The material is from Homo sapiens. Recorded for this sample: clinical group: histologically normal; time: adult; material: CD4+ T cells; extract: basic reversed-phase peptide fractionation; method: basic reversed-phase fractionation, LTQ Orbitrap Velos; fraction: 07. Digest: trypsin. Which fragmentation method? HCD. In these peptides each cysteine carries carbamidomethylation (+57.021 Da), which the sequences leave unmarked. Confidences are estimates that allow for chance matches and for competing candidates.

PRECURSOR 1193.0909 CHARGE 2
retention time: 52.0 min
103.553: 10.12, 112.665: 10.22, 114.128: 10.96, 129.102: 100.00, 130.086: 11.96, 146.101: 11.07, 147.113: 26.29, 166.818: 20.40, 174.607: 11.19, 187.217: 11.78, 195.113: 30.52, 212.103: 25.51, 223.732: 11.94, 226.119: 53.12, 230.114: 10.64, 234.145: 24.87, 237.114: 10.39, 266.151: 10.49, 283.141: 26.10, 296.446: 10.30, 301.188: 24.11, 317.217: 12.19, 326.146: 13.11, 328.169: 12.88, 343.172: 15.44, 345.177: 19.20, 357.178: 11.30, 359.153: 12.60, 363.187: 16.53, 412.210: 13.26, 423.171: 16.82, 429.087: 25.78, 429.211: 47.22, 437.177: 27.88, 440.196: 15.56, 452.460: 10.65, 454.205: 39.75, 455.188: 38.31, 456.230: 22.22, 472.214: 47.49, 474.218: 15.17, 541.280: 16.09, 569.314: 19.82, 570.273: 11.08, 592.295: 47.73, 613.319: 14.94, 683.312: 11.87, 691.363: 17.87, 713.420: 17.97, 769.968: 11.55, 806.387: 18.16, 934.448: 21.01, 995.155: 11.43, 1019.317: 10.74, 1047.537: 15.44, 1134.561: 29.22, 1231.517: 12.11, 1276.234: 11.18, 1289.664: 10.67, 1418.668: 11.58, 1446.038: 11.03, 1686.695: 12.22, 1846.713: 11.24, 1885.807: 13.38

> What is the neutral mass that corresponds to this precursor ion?
It comes to 2384.167 Da, via (m/z − 1.00728) × 2.

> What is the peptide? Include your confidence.
  [+43.0058]-GNKEPNPMVQLSIQDVTQESK [0.99]

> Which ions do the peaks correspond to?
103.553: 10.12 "unknown", 112.665: 10.22 "unknown", 114.128: 10.96 "unknown", 129.102: 100.00 "y1-H2O", 130.086: 11.96 "y1-NH3", 146.101: 11.07 "unknown", 147.113: 26.29 "y1", 166.818: 20.40 "unknown", 174.607: 11.19 "unknown", 187.217: 11.78 "unknown", 195.113: 30.52 "unknown", 212.103: 25.51 "unknown", 223.732: 11.94 "unknown", 226.119: 53.12 "unknown", 230.114: 10.64 "unknown", 234.145: 24.87 "y2", 237.114: 10.39 "unknown", 266.151: 10.49 "unknown", 283.141: 26.10 "unknown", 296.446: 10.30 "unknown", 301.188: 24.11 "unknown", 317.217: 12.19 "unknown", 326.146: 13.11 "b3-NH3", 328.169: 12.88 "int(PMV)", 343.172: 15.44 "b3", 345.177: 19.20 "y3-H2O", 357.178: 11.30 "int(IQD)", 359.153: 12.60 "int(TQE)", 363.187: 16.53 "y3", 412.210: 13.26 "unknown", 423.171: 16.82 "unknown", 429.087: 25.78 "unknown", 429.211: 47.22 "unknown", 437.177: 27.88 "unknown", 440.196: 15.56 "int(PNPM)", 452.460: 10.65 "unknown", 454.205: 39.75 "b4-H2O", 455.188: 38.31 "b4-NH3", 456.230: 22.22 "int(PMVQ)", 472.214: 47.49 "b4", 474.218: 15.17 "y4-NH3", 541.280: 16.09 "unknown", 569.314: 19.82 "int(PMVQL)", 570.273: 11.08 "unknown", 592.295: 47.73 "y5", 613.319: 14.94 "unknown", 683.312: 11.87 "b6", 691.363: 17.87 "y6", 713.420: 17.97 "unknown", 769.968: 11.55 "unknown", 806.387: 18.16 "y7", 934.448: 21.01 "y8", 995.155: 11.43 "unknown", 1019.317: 10.74 "unknown", 1047.537: 15.44 "y9", 1134.561: 29.22 "y10", 1231.517: 12.11 "unknown", 1276.234: 11.18 "unknown", 1289.664: 10.67 "unknown", 1418.668: 11.58 "unknown", 1446.038: 11.03 "unknown", 1686.695: 12.22 "unknown", 1846.713: 11.24 "unknown", 1885.807: 13.38 "unknown"

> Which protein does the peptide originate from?
Extended synaptotagmin-1 (ESYT1, Q9BSJ8), residues 495 to 515.

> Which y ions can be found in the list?
y1, y2, y3, y5, y6, y7, y8, y9 and y10.

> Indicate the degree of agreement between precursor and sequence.
The theoretical value, m/z 1193.0894, yields a relative error of +1.3 ppm.

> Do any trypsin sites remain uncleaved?
The chain stayed uncut after K3, which makes 1.